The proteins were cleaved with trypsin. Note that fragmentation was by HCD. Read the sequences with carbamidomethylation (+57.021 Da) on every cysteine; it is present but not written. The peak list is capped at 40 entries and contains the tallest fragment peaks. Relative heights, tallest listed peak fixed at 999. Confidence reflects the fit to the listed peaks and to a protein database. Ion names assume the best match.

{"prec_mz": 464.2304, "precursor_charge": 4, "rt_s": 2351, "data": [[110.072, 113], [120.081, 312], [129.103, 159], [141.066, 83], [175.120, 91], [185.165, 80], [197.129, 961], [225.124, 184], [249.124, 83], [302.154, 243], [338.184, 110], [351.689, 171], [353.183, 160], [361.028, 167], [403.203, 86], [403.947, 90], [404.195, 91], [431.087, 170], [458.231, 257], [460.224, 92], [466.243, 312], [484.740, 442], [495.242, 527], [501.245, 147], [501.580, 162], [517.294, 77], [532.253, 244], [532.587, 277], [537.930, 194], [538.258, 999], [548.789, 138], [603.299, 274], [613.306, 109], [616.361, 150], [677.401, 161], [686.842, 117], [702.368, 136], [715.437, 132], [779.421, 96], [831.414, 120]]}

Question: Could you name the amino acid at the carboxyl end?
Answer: R, that is, arginine.

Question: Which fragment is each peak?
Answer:
immonium H: 110.072
immonium F: 120.081
y1: 175.120
a2: 197.129
b2: 225.124
y4 2+: 302.154
y2: 338.184
y5 2+: 351.689
b3: 353.183
y10 3+: 458.231
y3: 466.243
y7 2+: 484.740
y11 3+: 501.245
y11 3+ 13C: 501.580
y8 2+: 548.789
y4: 603.299
y9 2+: 613.306
y10 2+: 686.842
y5: 702.368
y6: 831.414

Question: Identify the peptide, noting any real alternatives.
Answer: (-17.03)-QLQEFEKHEVHQYR (confidence 99%)

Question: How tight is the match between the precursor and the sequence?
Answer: The error is +3.7 ppm, given a calculated m/z of 464.2287.

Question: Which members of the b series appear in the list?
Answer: b2 and b3.